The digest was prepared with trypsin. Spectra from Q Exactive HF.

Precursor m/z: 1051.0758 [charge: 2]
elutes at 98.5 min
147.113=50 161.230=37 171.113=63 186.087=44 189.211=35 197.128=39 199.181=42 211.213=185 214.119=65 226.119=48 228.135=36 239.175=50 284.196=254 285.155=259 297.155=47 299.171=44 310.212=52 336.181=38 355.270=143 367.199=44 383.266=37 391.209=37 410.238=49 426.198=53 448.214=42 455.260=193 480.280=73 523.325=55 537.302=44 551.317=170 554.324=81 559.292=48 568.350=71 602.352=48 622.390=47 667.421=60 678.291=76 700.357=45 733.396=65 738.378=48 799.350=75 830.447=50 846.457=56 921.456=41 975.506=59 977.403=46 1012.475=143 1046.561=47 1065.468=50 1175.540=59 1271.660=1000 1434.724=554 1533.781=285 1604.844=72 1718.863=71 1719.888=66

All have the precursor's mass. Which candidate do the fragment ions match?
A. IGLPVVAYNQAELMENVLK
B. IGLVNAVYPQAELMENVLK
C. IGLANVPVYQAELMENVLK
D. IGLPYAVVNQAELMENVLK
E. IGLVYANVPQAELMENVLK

IGLVNAVYPQAELMENVLK, choice B. Matching b and y ions: 7 for A, 15 for B, 9 for C, 7 for D and 10 for E.

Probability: 99%
What each peak is: y_1 (147.113), y_5 (602.352), y_6 (733.396), y_8 (975.506), y_9 (1046.561), y_11 (1271.660), y_12 (1434.724), y_13 (1533.781), y_14 (1604.844), y_15 (1718.863), b_2 (171.113), b_3 (284.196), b_4 (383.266), b_6 (568.350), b_7 (667.421), b_5-17 (480.280), b_6-17 (551.317), a_4 (355.270), internal-NA (186.087), internal-VN (214.119), internal-PQ (226.119), internal-VNA (285.155), internal-PQA (297.155), internal-PQAE (426.198)